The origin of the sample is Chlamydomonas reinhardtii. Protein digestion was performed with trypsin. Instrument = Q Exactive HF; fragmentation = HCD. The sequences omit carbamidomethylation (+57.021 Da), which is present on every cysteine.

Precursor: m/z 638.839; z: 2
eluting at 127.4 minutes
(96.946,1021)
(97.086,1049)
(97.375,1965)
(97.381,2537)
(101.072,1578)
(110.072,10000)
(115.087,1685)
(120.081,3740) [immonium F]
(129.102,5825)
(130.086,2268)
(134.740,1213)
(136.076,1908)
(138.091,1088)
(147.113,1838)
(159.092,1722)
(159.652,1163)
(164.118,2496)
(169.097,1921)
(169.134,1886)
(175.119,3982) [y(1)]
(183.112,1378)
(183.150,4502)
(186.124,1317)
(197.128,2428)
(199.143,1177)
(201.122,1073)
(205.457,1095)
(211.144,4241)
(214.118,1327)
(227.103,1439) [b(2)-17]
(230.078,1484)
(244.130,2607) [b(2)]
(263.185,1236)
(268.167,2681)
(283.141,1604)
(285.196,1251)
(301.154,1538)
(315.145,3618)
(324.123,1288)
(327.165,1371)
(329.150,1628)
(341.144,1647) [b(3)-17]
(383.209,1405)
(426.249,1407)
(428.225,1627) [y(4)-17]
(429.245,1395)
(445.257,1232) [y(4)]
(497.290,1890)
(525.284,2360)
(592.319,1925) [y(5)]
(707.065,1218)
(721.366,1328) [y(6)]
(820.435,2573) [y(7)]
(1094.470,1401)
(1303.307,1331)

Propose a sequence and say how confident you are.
{"KDNVVEFVGNR": "near certain"}

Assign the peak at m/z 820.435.
The identity of the m/z 820.435 peak is y(7): the last 7 residues (VEFVGNR), charge 1+.

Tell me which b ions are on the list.
b2.